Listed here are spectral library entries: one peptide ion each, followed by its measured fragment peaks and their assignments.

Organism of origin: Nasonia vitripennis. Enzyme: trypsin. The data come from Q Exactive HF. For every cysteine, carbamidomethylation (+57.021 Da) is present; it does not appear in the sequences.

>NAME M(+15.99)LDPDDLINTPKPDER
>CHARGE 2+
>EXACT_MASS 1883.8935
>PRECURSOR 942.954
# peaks
• 175.119|132 [y1]
• 197.128|86 [b2-CH4SO]
• 233.131|226 [a2]
• 261.126|380 [b2]
• 304.161|766 [y2]
• 312.154|110 [b3-CH4SO]
• 328.113|106 [int. DPD]
• 343.160|102
• 376.153|401 [b3]
• 441.199|99 [int. LDPD]
• 487.323|190
• 516.241|439 [y4]
• 571.272|240
• 602.351|106
• 649.340|107 [y11++]
• 666.345|98
• 667.327|139
• 684.357|314
• 703.258|98 [b6]
• 715.434|92
• 741.388|592 [y6]
• 746.377|98 [y13-H2O++]
• 746.872|114 [y13-NH3++]
• 755.380|1000 [y13++]
• 812.894|154 [y14++]
• 816.343|180 [b7]
• 842.437|230 [y7]
• 910.954|382 [prec-CH4SO++]
• 925.539|379
• 929.424|110 [b8]
• 933.953|126 [prec-H2O++]
• 934.969|90
• 956.478|518 [y8]
• 1069.562|266 [y9]
• 1182.648|191 [y10]
• 1206.599|141
• 1297.679|131 [y11]
• 1509.757|564 [y13]
• 1581.742|88 [b14]
• 1624.778|128 [y14]
Reliability: 99%